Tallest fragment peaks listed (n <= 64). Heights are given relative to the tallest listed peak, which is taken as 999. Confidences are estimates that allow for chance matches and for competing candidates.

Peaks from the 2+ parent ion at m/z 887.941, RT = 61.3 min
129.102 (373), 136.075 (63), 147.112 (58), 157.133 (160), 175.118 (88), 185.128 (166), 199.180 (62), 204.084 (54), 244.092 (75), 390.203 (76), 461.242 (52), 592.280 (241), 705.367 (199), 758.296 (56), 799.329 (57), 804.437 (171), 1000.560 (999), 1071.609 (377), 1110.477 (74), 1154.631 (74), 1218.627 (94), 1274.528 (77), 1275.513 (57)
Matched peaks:
mz,ion
175.118,y1 +R
390.203,y3 +TN
461.242,y4 +A
592.280,y5 +M
705.367,y6 +I
804.437,y7 +V
1000.560,y9 +PV
1071.609,y10 +A
1218.627,y11 +M[Oxidation]
185.128,b2 +AL
1154.631,y11-CH4SO
758.296,b7-NH3
157.133,a2
244.092,int(EN)
Candidates:
1. ALENEM[Oxidation]APVVIMATNR, probability 0.99
Molecular formula: C74H127N21O25S2
Monoisotopic mass: 1773.8753 Da
Share of listed intensity explained: 76%
Cleavages seen: 10 of 15
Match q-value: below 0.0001
Source protein: RuvB-like helicase (100122898, A0A7M7H228)
Location: 319-334
Organism: Nasonia vitripennis
Precursor neutral mass: 1773.867 Da
Order not fixed by the main ion series: A1-L2, E3-E5, P8-V9, T14-N15

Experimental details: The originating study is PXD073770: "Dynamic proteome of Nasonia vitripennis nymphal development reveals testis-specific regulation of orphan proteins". Sampled organism(s): Nasonia vitripennis. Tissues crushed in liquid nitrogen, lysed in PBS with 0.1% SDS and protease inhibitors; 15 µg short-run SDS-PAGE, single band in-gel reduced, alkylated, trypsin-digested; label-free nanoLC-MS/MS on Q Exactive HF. Peptides were generated by digestion with trypsin. Instrument for these spectra: Q Exactive HF.